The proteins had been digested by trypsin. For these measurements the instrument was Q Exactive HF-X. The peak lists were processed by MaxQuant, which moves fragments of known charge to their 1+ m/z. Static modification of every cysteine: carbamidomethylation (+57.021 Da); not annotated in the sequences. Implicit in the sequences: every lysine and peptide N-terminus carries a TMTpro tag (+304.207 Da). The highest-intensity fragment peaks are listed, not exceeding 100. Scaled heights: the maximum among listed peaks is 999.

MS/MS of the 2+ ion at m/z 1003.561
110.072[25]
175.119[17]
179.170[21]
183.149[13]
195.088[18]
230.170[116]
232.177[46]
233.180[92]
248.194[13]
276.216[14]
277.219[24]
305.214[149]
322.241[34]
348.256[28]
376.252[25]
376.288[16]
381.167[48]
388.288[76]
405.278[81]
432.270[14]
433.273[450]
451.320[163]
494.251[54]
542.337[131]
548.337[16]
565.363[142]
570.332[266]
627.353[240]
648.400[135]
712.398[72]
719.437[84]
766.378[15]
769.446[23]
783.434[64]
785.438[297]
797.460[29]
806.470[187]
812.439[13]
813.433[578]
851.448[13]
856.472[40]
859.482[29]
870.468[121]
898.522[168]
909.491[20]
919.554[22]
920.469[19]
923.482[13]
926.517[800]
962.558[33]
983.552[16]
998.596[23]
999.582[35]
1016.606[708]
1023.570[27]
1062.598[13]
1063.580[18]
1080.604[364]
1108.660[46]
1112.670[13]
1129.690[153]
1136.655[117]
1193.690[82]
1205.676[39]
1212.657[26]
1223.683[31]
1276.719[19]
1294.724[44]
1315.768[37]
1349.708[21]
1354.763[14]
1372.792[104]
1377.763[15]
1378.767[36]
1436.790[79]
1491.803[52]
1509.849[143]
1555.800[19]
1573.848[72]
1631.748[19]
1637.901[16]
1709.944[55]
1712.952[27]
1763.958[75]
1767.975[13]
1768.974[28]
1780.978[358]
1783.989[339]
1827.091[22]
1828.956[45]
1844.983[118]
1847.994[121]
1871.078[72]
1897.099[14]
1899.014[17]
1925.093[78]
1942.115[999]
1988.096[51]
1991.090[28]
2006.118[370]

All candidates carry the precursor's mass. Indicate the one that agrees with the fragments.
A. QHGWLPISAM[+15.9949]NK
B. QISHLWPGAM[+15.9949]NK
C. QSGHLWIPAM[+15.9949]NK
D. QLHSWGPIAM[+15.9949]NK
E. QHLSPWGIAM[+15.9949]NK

A, namely QHGWLPISAM[+15.9949]NK. The b and y ion matches total 20 for A, 9 for B, 9 for C, 9 for D and 11 for E.

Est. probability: 99%
Peak assignments:
y(1) 451.320
y(2) 565.363
y(3) 712.398
y(4) 783.434
y(5) 870.468
y(6) 983.552
y(7) 1080.604
y(8) 1193.690
y(10) 1436.790
y(11) 1573.848
b(1) 433.273
b(2) 570.332
b(3) 627.353
b(4) 813.433
b(5) 926.517
b(6) 1023.570
b(7) 1136.655
b(8) 1223.683
b(9) 1294.724
b(11) 1555.800
y(2)-NH3 548.337
y(3)-CH4SO 648.400
y(4)-CH4SO 719.437
y(5)-CH4SO 806.470
y(6)-CH4SO 919.554
y(7)-CH4SO 1016.606
y(7)-H2O 1062.598
y(7)-NH3 1063.580
y(8)-CH4SO 1129.690
y(9)-CH4SO 1315.768
y(10)-CH4SO 1372.792
y(11)-CH4SO 1509.849
b(5)-NH3 909.491
b(8)-H2O 1205.676
b(9)-H2O 1276.719
b(10)-CH4SO 1377.763
b(11)-CH4SO 1491.803
a(1) 405.278
a(2) 542.337
a(4) 785.438
a(5) 898.522
a(7) 1108.660
precursor 2006.118
int. HGW 381.167
int. HGWL 494.251
immonium H 110.072
cleaved tag 305.214